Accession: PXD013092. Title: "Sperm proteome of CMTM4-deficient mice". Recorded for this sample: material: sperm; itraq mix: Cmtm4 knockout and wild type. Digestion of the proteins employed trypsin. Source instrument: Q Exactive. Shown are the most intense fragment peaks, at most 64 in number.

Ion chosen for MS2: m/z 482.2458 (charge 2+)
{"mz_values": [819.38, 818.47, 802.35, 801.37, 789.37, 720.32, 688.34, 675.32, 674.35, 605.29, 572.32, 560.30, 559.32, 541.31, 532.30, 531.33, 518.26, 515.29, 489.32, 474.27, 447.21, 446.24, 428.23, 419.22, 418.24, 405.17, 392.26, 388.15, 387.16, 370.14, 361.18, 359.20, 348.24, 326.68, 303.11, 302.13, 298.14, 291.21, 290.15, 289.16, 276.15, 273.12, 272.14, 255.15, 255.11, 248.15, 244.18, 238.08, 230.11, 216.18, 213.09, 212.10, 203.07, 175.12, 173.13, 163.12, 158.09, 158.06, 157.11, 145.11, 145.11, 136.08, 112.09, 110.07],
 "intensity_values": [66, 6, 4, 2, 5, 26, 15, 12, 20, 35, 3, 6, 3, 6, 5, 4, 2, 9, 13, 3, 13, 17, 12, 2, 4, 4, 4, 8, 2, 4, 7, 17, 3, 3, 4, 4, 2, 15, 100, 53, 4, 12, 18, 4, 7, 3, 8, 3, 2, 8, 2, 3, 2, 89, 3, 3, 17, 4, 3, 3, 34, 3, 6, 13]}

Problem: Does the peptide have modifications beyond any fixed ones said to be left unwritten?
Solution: Affirmative: an iTRAQ 4-plex tag on the N-terminus.

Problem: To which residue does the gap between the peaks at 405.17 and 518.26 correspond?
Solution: Gap: 113.09 | Match: leucine or isoleucine (L/I) | Residue mass: 113.08

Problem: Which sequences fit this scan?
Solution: (+144.10)-VDSIDDR (99%)

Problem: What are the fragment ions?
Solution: [(175.12, "y1"), (290.15, "y2"), (405.17, "y3"), (518.26, "y4"), (605.29, "y5"), (720.32, "y6"), (244.18, "b1"), (359.20, "b2"), (446.24, "b3"), (559.32, "b4"), (674.35, "b5"), (789.37, "b6"), (157.11, "y1-H2O"), (158.09, "y1-NH3"), (272.14, "y2-H2O"), (273.12, "y2-NH3"), (387.16, "y3-H2O"), (388.15, "y3-NH3"), (428.23, "b3-H2O"), (541.31, "b4-H2O"), (216.18, "a1"), (418.24, "a3"), (531.33, "a4"), (203.07, "internal-DS"), (112.09, "Imm-R-NH3"), (145.11, "intact tag")]

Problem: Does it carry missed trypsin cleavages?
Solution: The peptide contains none.